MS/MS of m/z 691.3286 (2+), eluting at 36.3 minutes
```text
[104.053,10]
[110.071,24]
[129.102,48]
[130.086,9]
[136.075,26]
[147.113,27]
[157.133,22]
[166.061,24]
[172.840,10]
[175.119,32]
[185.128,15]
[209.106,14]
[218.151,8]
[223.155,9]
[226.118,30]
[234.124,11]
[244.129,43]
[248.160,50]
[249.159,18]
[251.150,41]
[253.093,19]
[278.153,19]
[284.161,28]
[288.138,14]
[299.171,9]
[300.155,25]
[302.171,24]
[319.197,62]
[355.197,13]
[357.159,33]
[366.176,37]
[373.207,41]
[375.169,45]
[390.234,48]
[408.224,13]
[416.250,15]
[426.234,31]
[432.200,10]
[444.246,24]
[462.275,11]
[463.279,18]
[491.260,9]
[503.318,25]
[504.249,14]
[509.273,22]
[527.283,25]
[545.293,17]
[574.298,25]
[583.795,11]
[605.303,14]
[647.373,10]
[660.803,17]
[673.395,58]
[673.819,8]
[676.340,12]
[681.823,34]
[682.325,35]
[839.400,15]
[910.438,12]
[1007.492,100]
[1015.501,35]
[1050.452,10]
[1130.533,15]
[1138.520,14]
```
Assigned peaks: 147.113 = y1 +K | 218.151 = y2 +A | 605.303 = y6 | 676.340 = y7 +A | 839.400 = y8 +Y | 910.438 = y9 +A | 1007.492 = y10 +P | 504.249 = y10^2+ | 244.129 = b2 +DK | 375.169 = b3 +M | 129.102 = y1-H2O | 130.086 = y1-NH3 | 226.118 = b2-H2O | 357.159 = b3-H2O | 682.325 = prec-H2O^2+ | 104.053 = immonium M | 136.075 = immonium Y
Call: DKMPAYASGGWAK (90%)
PTMs: none; Formula: C62H92N16O18S; Error: -5.0 ppm; Matched intensity: 31%; Backbone bonds with an ion: 8 of 12; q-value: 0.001; Observed mass: 1380.643 Da
Probable co-eluting peptide: IHDPASWPMQAK, charge 2, m/z 690.84; its peaks: 251.150 = b2 | 366.176 = b3 | 574.298 = y5 | 1015.501 = y9 | 1130.533 = y10

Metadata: The biological source of the sample is Maribacter sp. MAR_2009_72. Conditions of this sample: strain: MAR_2009_72 (DSM 29384); material: cells; medium: HaHa_100V with 0.3 g/L casamino acids; treatment: galactose; dose: 2 g/L; time: harvest at OD600 0.25. The peptides result from digestion with trypsin. The instrument in this experiment was Q Exactive HF; ions were fragmented by HCD.